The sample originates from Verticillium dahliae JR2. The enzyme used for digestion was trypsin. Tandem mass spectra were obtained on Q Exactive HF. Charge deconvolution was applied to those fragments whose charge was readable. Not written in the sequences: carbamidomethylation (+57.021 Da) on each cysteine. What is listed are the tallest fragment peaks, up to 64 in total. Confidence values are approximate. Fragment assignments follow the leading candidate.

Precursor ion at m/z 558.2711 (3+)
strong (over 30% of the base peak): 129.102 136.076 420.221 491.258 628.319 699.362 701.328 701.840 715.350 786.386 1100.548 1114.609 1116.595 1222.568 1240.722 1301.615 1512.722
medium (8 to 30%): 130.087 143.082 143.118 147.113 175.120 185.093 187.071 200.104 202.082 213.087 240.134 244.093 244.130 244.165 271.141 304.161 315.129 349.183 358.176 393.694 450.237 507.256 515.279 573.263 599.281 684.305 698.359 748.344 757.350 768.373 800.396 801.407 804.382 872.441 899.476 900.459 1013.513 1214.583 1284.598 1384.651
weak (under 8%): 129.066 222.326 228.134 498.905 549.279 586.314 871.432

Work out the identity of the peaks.
y1 +R = 175.120 | y3 +SS = 349.183 | y4 +A = 420.221 | y5 +A = 491.258 | y6 +H = 628.319 | y7 +S = 715.350 | y7^2 = 358.176 | y8 +A = 786.386 | y8^2 = 393.694 | y9 +L = 899.476 | y9^2 = 450.237 | y10 +N = 1013.513 | y10^2 = 507.256 | y11 +S = 1100.548 | y12 +N = 1214.583 | y13 +S = 1301.615 | y14^2 +T = 701.840 | b2 +AA = 143.082 | b3 +Q = 271.141 | b6 +TSN = 573.263 | y8-H2O = 768.373 | y12-NH3^2 = 599.281 | y13-NH3 = 1284.598 | y14-H2O = 1384.651 | y15-H2O = 1512.722 | y15-NH3^2 = 757.350 | int. AQ = 200.104 | int. SN = 202.082 | int. NL = 228.134

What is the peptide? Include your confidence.
AAQTSNSNLASHAASSR [near certain]

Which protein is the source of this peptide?
acetylglutamate kinase (VDGE_02647, A0A444RW50), residues 520 to 536; it is shared, with other genes numbering 1.

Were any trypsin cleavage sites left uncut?
No missed cleavages.

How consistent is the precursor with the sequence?
Calculated m/z: 558.2714; error: -0.6 ppm.